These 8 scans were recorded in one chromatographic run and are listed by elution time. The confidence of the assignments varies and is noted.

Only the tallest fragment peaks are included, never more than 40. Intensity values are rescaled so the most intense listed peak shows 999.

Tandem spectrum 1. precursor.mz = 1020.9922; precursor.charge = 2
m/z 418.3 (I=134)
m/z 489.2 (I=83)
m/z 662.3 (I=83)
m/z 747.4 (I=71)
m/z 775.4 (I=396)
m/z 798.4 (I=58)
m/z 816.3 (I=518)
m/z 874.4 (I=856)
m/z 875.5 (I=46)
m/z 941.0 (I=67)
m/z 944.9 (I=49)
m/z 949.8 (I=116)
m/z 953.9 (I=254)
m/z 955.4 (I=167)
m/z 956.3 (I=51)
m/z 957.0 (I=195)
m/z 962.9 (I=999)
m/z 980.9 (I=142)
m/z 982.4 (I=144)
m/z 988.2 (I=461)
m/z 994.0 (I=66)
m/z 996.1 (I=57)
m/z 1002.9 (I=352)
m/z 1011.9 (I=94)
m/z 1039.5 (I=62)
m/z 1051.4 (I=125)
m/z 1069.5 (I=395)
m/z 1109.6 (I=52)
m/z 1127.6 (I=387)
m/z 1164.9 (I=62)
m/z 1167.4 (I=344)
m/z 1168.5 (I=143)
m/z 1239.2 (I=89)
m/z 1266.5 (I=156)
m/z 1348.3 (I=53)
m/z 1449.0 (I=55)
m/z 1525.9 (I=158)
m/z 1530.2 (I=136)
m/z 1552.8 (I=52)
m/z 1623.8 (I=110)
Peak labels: {"y4": 489.2, "y7 +PTE": 816.3, "y10 +PSS(ph)": 1167.4, "y11 +V": 1266.5, "y14 +PFI": 1623.8, "b2 +(tmt)-ST": 418.3, "b4 +PF": 662.3, "b5 +I": 775.4, "b6 +V": 874.4, "b12": 1552.8, "y7-18": 798.4, "y10-98": 1069.5, "y14-98": 1525.9, "b9-98": 1127.6, "a5": 747.4, "precursor-18^2": 1011.9, "b6 M+1": 875.5}
Top candidate: (tmt)-STPFIVPSS(ph)PTEQEGR
Confidence: 0.75
Competing matches: (tmt)-STPFIVPS(ph)SPTEQEGR (0.15)
The site of the modification is ambiguous.

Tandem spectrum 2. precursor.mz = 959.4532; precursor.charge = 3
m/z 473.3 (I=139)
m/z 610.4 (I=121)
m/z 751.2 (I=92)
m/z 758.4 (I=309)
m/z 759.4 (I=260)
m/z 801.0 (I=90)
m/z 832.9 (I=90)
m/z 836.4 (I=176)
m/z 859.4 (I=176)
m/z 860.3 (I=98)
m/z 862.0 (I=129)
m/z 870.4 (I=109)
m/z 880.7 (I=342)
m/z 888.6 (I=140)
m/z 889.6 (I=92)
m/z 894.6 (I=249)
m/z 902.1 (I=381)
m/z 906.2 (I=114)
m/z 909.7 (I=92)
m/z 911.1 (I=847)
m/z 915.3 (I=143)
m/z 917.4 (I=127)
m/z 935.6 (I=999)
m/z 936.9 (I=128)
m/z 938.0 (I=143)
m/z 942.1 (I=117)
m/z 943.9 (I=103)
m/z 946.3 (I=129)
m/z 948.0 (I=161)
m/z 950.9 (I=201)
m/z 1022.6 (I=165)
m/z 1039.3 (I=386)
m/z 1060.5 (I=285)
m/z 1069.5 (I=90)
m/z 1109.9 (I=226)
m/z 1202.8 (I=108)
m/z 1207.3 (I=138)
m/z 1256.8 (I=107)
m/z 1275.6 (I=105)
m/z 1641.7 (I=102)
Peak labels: {"y2 +PK(tmt)": 473.3, "y5 +PTS": 758.4, "y6 +T": 859.4, "y7 +Y": 1022.6, "y13^2": 836.4, "y14^2 +Y": 917.4, "b19^2": 1202.8, "b9-18": 1275.6, "b18-98^2": 1109.9, "y6 M+1": 860.3}
Top candidate: (tmt)-YSPTS(ph)PTYSPTS(ph)PVYTPTSPK(tmt)
Confidence: 0.25
Competing matches: (tmt)-YSPTS(ph)PTYS(ph)PTSPVYTPTSPK(tmt) (0.15); (tmt)-YS(ph)PTSPTYSPTS(ph)PVYTPTSPK(tmt) (0.15); (tmt)-YS(ph)PTSPTYS(ph)PTSPVYTPTSPK(tmt) (0.10)
The site of the modification is ambiguous.

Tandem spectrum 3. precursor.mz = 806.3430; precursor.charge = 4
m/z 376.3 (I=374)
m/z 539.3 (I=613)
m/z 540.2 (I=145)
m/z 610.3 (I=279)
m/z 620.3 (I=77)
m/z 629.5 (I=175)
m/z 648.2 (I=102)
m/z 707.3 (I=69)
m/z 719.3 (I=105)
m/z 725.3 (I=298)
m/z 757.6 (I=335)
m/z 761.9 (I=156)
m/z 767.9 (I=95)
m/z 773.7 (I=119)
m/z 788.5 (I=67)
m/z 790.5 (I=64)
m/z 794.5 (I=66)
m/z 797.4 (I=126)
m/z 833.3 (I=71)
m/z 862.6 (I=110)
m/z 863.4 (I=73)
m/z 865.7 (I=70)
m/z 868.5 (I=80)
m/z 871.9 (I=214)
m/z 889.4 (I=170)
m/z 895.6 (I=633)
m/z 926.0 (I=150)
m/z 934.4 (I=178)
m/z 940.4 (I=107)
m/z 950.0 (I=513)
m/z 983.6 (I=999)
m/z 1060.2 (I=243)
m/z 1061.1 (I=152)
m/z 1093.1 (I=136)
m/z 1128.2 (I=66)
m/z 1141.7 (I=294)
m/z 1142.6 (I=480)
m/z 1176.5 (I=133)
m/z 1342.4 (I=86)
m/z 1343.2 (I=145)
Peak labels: {"y1 +K(tmt)": 376.3, "y2 +Y": 539.3, "y3 +A": 610.3, "y4 +D": 725.3, "y6 +SQ": 940.4, "y9^2 +PGY": 629.5, "y14^2": 950.0, "b12^2": 868.5, "b13^2 +D": 926.0, "b14^2 +D": 983.6, "b16^2 +PG": 1060.2, "b21^2": 1342.4, "y4-18": 707.3, "b14-98^2": 934.4, "b17-98^2": 1093.1, "b18-18^2": 1176.5, "y2 M+1": 540.2}
Top candidate: (tmt)-NLEHLSS(ph)FSS(ph)DEDDPGYSQDAYK(tmt)
Confidence: 0.15
Competing matches: (tmt)-NLEHLSS(ph)FS(ph)SDEDDPGYSQDAYK(tmt) (0.15); (tmt)-NLEHLS(ph)SFSS(ph)DEDDPGYSQDAYK(tmt) (0.15); (tmt)-NLEHLSSFS(ph)S(ph)DEDDPGYSQDAYK(tmt) (0.15)
The site of the modification is ambiguous.

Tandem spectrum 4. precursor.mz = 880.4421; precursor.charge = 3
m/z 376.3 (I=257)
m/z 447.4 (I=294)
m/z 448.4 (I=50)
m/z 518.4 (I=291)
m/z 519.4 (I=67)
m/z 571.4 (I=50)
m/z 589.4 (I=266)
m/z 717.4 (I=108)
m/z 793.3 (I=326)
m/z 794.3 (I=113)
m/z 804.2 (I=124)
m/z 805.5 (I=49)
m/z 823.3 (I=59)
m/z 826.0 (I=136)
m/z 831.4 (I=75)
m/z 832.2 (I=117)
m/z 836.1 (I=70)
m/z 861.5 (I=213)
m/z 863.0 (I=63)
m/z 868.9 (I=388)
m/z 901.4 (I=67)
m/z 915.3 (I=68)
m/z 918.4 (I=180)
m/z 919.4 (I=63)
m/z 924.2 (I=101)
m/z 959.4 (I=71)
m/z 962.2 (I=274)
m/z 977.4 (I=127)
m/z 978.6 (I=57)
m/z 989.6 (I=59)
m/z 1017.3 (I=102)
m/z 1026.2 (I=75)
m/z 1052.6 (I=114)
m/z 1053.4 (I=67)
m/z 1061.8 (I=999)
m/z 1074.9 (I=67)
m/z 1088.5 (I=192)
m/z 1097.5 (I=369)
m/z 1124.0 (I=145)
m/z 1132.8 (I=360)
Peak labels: {"y1 +K(tmt)": 376.3, "y2 +A": 447.4, "y3 +A": 518.4, "y4 +A": 589.4, "y5 +Q": 717.4, "y8 +ANS": 989.6, "y15^2": 832.2, "y17^2 +PS": 924.2, "b5": 793.3, "b7 +PS": 977.4, "b14^2": 826.0, "b15^2 +A": 861.5, "b17^2 +NS": 962.2, "b18^2 +Q": 1026.2, "b19^2 +A": 1061.8, "b20^2 +A": 1097.5, "b21^2 +A": 1132.8, "y4-18": 571.4, "y7-17": 901.4, "b7-18": 959.4, "b19-18^2": 1052.6, "y7 or b16^2": 918.4, "y2 M+1": 448.4, "y3 M+1": 519.4, "b5 M+1": 794.3}
Top candidate: (tmt)-VSS(ph)PLPSPSAMTDAANSQAAAK(tmt)
Confidence: 0.75
Competing matches: (tmt)-VS(ph)SPLPSPSAMTDAANSQAAAK(tmt) (0.20)
The site of the modification is ambiguous.

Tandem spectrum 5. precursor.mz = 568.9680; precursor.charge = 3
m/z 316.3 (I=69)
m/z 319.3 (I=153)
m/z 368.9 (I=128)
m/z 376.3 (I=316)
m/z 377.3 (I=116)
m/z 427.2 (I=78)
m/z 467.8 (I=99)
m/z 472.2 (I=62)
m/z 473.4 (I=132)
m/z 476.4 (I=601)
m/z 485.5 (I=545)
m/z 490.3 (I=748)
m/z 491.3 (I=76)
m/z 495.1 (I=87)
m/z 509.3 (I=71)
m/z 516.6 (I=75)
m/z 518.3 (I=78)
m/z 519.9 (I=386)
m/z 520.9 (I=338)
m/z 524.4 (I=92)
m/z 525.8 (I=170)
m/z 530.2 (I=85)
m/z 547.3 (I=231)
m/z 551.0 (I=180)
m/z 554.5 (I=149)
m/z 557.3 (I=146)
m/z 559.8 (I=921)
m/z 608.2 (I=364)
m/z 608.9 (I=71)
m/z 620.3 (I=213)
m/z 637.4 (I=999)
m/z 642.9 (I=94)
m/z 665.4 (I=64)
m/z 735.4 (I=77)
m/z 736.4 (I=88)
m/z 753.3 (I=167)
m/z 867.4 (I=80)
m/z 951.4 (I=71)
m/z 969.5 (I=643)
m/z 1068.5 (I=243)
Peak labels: {"y1 +K(tmt)": 376.3, "y2 +N": 490.3, "y3 +F": 637.4, "y3^2": 319.3, "y4 +V": 736.4, "b5": 753.3, "b7 +SE": 969.5, "b7^2": 485.5, "b8 +V": 1068.5, "b9^2 +F": 608.2, "b10^2 +N": 665.4, "y2-17": 473.4, "y3-17": 620.3, "y6-18^2": 467.8, "y7-18^2": 518.3, "b5-18": 735.4, "b7-18": 951.4, "b7-18^2": 476.4, "b8-18^2": 525.8, "b9-98^2": 559.8, "y2 M+1": 491.3}
Top candidate: (tmt)-AAS(ph)ITSEVFNK(tmt)
Confidence: 0.90
Competing matches: (tmt)-AASIT(ph)SEVFNK(tmt) (0.05)
The site of the modification is ambiguous.
Molecular formula: C67[13C]8H124N15[15N]2O25P
Share of listed intensity explained: 73%

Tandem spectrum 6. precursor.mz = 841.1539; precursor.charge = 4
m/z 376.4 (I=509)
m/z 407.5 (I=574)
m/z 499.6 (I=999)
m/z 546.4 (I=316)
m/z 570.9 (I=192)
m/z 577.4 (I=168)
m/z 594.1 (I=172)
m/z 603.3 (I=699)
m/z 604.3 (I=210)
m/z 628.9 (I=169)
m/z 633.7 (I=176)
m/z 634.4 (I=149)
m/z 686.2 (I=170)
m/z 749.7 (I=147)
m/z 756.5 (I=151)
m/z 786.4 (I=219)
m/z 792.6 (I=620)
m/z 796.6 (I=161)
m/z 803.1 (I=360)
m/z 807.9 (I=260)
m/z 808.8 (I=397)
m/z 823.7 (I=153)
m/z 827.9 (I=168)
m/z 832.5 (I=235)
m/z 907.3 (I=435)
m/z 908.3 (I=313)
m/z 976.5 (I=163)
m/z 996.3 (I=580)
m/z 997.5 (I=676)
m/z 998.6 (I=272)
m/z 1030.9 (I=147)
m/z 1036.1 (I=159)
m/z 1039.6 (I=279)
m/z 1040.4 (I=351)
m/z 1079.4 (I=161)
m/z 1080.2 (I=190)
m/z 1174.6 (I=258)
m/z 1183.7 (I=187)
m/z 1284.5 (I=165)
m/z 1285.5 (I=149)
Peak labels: {"y1 +K(tmt)": 376.4, "y3 +GI": 546.4, "y4 +G": 603.3, "y6^2 +PL": 407.5, "y8 +PS": 997.5, "y8^2": 499.6, "y11^2 +DGS": 628.9, "y18^2": 996.3, "y19^2 +S": 1039.6, "b9": 1284.5, "y14^2 or y6-17": 796.6, "y4 M+1": 604.3, "y8 M+1": 998.6, "b9 M+1": 1285.5}
Top candidate: (tmt)-M(ox)QNNSS(ph)PSISPNTSFTSDGSPSPLGGIK(tmt)
Confidence: 0.25
Competing matches: (tmt)-M(ox)QNNSSPSIS(ph)PNTSFTSDGSPSPLGGIK(tmt) (0.20); (tmt)-M(ox)QNNSSPS(ph)ISPNTSFTSDGSPSPLGGIK(tmt) (0.15); (tmt)-M(ox)QNNS(ph)SPSISPNTSFTSDGSPSPLGGIK(tmt) (0.05)
The site of the modification is ambiguous.

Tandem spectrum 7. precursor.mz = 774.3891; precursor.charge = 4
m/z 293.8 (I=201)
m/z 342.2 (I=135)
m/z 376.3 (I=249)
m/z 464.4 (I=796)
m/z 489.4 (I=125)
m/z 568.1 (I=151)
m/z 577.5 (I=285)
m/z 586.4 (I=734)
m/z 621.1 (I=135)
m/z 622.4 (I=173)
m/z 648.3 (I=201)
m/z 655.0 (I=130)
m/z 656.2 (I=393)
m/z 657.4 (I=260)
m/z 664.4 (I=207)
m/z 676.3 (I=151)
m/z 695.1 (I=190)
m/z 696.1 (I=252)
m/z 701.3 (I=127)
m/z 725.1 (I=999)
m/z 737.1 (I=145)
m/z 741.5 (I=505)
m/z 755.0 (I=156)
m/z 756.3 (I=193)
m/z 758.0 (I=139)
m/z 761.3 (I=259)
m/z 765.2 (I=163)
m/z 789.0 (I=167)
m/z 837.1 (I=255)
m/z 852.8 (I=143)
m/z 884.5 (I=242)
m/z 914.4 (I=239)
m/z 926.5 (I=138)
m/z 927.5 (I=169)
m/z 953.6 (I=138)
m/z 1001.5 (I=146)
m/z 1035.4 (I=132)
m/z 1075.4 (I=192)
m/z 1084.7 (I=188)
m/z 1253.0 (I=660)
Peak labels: {"y1 +K(tmt)": 376.3, "y2 +I": 489.4, "y3 +P": 586.4, "y3^2": 293.8, "y4 +D": 701.3, "y6 +PE": 927.5, "y6^2": 464.4, "y8^2 +PE": 577.5, "y9^2 +S": 621.1, "y10^2 +S": 664.4, "y13^2 +S(ph)PI": 852.8, "y14^2 +F": 926.5, "b4": 656.2, "b7 +PTF": 1001.5, "b10^2 +NQF": 696.1, "b13^2 +S(ph)PI": 884.5, "b17^2": 1084.7, "b17-98^2": 1035.4}
Top candidate: (tmt)-SEPLPTFNQFS(ph)PISSPEPEDPIK(tmt)
Confidence: 0.80
Competing matches: (tmt)-SEPLPTFNQFSPISS(ph)PEPEDPIK(tmt) (0.10)
The site of the modification is ambiguous.

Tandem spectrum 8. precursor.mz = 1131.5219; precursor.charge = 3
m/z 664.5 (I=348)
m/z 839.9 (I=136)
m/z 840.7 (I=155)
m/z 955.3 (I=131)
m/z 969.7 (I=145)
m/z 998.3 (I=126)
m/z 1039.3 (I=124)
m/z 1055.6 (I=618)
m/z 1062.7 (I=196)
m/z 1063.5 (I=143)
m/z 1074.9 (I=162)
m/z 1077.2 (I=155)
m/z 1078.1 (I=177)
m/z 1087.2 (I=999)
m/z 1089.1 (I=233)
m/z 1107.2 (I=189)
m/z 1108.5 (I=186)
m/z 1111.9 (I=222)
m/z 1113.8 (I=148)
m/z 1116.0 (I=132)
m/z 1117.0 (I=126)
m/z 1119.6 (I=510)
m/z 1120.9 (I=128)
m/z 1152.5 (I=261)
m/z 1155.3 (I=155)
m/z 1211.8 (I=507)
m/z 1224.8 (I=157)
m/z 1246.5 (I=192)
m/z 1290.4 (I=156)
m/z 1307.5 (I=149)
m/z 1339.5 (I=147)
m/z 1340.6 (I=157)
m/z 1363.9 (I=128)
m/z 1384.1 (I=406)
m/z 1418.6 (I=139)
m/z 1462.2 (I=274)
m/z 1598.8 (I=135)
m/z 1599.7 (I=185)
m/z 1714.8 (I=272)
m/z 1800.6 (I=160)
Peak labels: {"y11": 1155.3, "y16^2": 840.7, "y18^2 +DD": 955.3, "y21^2 +AFL": 1120.9, "b4": 664.5, "b8": 1152.5, "b12": 1598.8, "b14 +DS": 1800.6, "b15^2 +H": 969.7, "b16^2 +G": 998.3, "b17^2 +D": 1055.6, "b18^2 +Q": 1119.6, "b20^2 +AL": 1211.8, "b24^2": 1384.1, "y21-18^2": 1111.9, "y24-18^2": 1307.5, "b21-17^2 or b21-18^2": 1246.5}
Top candidate: (tmt)-SSLFPFEDAFLDDSHGDQALSSGLSS(ph)PTR
Confidence: 0.50
Competing matches: (tmt)-SSLFPFEDAFLDDSHGDQALSSGLS(ph)SPTR (0.15); (tmt)-SSLFPFEDAFLDDSHGDQALSS(ph)GLSSPTR (0.10); (tmt)-SSLFPFEDAFLDDSHGDQALS(ph)SGLSSPTR (0.10)
The site of the modification is ambiguous.

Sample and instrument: Organism of origin: Homo sapiens. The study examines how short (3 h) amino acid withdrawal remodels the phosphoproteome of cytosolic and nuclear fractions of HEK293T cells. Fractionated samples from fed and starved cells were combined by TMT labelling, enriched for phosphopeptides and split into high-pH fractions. Experimental condition: strain: HEK293T; material: cells; extract: phosphopeptide enrichment (Fe-NTA); fraction: 6. Digest: trypsin. Recorded with CID fragmentation (instrument: Orbitrap Fusion Lumos). Fragment tolerance: 0.5 m/z.